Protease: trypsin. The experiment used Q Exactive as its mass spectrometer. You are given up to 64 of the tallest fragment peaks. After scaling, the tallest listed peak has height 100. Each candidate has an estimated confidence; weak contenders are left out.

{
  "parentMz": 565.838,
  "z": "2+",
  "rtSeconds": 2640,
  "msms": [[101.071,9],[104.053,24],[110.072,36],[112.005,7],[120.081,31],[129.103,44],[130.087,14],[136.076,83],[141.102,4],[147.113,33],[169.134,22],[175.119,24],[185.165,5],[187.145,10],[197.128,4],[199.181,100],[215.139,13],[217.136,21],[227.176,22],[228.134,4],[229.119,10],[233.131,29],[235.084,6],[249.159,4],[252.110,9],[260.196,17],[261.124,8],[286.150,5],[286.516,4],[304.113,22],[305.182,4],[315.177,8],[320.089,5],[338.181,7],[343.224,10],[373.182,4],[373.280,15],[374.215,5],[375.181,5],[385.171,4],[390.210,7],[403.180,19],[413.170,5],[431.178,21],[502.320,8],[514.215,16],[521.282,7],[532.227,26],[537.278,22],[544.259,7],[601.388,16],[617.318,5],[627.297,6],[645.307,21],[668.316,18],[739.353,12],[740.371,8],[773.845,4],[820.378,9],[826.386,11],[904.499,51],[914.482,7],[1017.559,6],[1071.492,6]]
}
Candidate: ILTSDVEIIK (0.99)
PTMs: none; Formula: C51H91N11O17; Calculated mass: 1129.6594 Da; Bonds covered: 6 of 9; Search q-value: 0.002; Neutral mass: 1129.661 Da
Peak annotations: y1 +K 147.113, y2 +I 260.196, y3 +I 373.280, y4 +E 502.320, y5 +V 601.388, y8 +TSD 904.499, b2 +IL 227.176, y1-H2O 129.103, y1-NH3 130.087, b7-H2O 740.371, a2 199.181, int. TSD 304.113, int. TSDV 403.180, int. SDVE 431.178
Likely interfering peptide: M(+15.99)IINHNMSAM(+15.99)FAQR, 3+, precursor 565.93. Ions: y1 175.119, b2 261.124, y3 374.215, y4 521.282, y5 668.316, b6 739.353, y7 826.386